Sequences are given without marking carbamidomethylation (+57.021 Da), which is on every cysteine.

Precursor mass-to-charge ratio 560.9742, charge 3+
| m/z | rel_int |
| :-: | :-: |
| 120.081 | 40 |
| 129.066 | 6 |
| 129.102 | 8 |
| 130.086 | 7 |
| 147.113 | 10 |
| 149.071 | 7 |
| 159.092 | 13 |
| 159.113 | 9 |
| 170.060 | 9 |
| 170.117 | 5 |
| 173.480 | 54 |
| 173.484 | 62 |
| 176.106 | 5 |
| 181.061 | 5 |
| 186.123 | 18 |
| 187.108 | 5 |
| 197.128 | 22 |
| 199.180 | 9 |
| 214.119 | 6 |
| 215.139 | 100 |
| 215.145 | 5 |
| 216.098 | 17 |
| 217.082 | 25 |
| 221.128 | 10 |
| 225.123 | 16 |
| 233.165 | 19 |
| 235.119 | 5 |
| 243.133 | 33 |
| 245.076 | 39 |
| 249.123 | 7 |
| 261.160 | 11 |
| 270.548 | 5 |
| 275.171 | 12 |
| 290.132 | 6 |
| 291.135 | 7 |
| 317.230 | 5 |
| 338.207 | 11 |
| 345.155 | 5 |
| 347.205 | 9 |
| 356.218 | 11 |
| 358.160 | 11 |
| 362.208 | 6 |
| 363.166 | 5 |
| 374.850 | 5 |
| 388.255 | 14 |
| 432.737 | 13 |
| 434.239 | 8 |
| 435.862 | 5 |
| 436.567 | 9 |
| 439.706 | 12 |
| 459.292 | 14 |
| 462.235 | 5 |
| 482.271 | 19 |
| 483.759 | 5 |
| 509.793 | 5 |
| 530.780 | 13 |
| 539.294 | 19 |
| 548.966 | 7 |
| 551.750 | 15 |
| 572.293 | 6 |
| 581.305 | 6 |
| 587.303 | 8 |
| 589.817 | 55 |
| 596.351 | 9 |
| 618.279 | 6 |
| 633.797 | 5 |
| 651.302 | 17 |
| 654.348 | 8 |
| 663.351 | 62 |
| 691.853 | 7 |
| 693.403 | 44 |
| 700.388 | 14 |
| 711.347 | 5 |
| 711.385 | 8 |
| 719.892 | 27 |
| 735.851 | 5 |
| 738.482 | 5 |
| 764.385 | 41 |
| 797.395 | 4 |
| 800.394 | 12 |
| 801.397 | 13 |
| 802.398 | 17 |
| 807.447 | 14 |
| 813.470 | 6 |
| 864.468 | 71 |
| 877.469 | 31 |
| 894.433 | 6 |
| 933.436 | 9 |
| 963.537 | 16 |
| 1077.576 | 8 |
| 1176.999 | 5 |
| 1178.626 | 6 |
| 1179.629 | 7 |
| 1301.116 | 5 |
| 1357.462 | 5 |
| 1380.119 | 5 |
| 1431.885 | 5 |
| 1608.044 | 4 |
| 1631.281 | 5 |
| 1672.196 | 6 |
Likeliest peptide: EIIFTNVGNPHALGAK
Reliability: 99%
Next best: none close
PTMs: none | Molecular formula: C76H121N21O22 | Theoretical neutral mass: 1679.8995 Da | Error: +0.8 ppm | Explained intensity: 56% | Precursor neutral mass: 1679.901 Da
Fragment ions: Imm-F (120.081); int GA (129.066); y1-18 (129.102); y1-17 (130.086); y1 (147.113); int NV-28 (186.123); int NV (214.119); a2 (215.139); int TN (216.098); int FT-28 (221.128); b2-18 (225.123); int IF-28 (233.165); int PH (235.119); b2 (243.133); int FT (249.123); int IF (261.160); y3 (275.171); b3-18 (338.207); int FTN-18 (345.155); y7^2+ (347.205); b3 (356.218); int IFT (362.208); int FTN (363.166); y4 (388.255); y9^2+ (432.737); y5 (459.292); int FTNV (462.235); y10^2+ (482.271); y11-17^2+ (530.780); y11^2+ (539.294); y12-17^2+ (581.305); y12^2+ (589.817); y6 (596.351); y13-18^2+ (654.348); y13^2+ (663.351); y7 (693.403); y14-17^2+ (711.385); y14^2+ (719.892); y8 (807.447); y9 (864.468); y10 (963.537); y11 (1077.576); y12 (1178.626); y12 M+1 (1179.629)

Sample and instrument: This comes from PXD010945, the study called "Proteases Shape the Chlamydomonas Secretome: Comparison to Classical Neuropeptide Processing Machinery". The biological material was derived from Chlamydomonas reinhardtii. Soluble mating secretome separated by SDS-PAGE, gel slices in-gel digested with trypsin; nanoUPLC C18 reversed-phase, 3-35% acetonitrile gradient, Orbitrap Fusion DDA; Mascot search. The sample: material: soluble secretome of mating gametes; extract: SDS-PAGE gel slice, tryptic digest. Proteolytic enzyme: trypsin. Peptides were fragmented with HCD and the spectra were recorded on Orbitrap Fusion.